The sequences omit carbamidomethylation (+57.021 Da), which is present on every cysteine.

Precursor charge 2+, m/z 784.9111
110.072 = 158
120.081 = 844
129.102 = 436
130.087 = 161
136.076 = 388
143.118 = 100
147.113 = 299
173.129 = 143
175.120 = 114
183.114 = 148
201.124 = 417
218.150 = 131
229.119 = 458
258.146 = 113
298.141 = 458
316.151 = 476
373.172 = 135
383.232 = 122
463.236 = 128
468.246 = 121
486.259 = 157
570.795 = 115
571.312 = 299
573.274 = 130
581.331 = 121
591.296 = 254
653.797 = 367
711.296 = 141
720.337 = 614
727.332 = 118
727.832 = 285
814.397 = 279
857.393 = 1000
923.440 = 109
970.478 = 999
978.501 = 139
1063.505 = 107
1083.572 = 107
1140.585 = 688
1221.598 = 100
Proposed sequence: IDSLGLLHEQNMAK, 99%
PTMs: none
Chemical formula: C67H113N19O22S
Precursor mass error: +3.1 ppm
Organism: Homo sapiens
Fragment matches: immonium H 110.072, y1-H2O 129.102, y1-NH3 130.087, y1 147.113, a2 201.124, y2 218.150, b2 229.119, internal-SLG 258.146, b3-H2O 298.141, b3 316.151, internal-DSLG 373.172, y4 463.236, b5-H2O 468.246, b5 486.259, y10++ 570.795, b6-H2O 581.331, y5 591.296, y6 720.337, y7 857.393, y8 970.478, y9 1083.572, y10 1140.585

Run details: Source species: Homo sapiens. Dissociation method: HCD.